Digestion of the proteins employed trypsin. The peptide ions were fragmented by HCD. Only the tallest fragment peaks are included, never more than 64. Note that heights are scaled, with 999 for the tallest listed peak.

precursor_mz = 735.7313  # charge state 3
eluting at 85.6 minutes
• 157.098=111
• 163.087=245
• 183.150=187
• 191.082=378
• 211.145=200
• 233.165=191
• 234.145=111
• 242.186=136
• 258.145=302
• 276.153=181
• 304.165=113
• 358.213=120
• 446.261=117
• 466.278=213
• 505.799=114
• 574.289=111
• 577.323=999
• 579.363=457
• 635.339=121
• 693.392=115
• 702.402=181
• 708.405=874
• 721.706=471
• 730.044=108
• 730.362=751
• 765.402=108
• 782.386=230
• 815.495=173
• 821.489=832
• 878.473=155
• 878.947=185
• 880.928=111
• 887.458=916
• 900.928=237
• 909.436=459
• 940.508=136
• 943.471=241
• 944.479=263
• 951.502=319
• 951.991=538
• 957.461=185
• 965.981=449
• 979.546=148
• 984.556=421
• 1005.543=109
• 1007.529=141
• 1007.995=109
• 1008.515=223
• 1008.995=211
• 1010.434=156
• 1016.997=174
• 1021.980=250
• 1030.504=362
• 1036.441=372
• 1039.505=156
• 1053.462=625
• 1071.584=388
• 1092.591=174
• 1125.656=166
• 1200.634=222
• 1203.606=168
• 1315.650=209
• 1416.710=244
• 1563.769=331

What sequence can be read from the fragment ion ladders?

The precursor ion (m/z 735.7313, charge 3+) has a neutral mass of 2204.172 Da.

We read the y series from the C-terminus, starting from water plus a proton (19.018):
y? 466.278: +447.260 = residues not identified by this step
y? 579.363: +113.085 = L/I
y? 708.405: +129.042 = E
y? 821.489: +113.084 = L/I
y? 984.556: +163.067 = Y
y? 1071.584: +87.028 = S
y? 1200.634: +129.050 = E
y? 1315.650: +115.016 = D
y? 1416.710: +101.060 = T
y? 1563.769: +147.059 = F
End of the y ladder to MH+: 641.41 = residues not identified by this step

b fragments, read from the N-terminus, starting with one proton (1.007):
b1 191.082: +190.075 = F with the terminal +43.01
b2 304.165: +113.083 = L/I
b? 1005.543: +701.378 = residues not identified by this step

b 304.165 plus y 1563.769 differs from the neutral mass plus two protons by 338.25 = residues not identified by this step

Result: [+43.0058]-FL<gap 338.25>FTDESYLEL<gap 447.260>, incomplete where a mass is shown. Read L as L or I.

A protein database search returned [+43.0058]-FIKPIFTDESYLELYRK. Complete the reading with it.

338.25 Da is KPI, whose residues add up to 338.232.
447.260 Da is YRK, whose residues add up to 447.259.
Its calculated mass is 2204.152 Da, and the precursor gives 2204.172.

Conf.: very likely
Identified fragments: y3 at 466.278, y4 at 579.363, y5 at 708.405, y6 at 821.489, y7 at 984.556, y8 at 1071.584, y9 at 1200.634, y10 at 1315.650, y11 at 1416.710, y12 at 1563.769, y12²⁺ at 782.386, y14²⁺ at 887.458, y15²⁺ at 951.502, b1 at 191.082, b2 at 304.165, b8 at 1005.543, b15²⁺ at 951.991, y14-NH3²⁺ at 878.947, b10-H2O at 1203.606, b15-NH3²⁺ at 943.471, a1 at 163.087, prec-NH3³⁺ at 730.044, int PI-CO at 183.150, int PI at 211.145, int IK at 242.186, int PIF at 358.213, int PIFTD at 574.289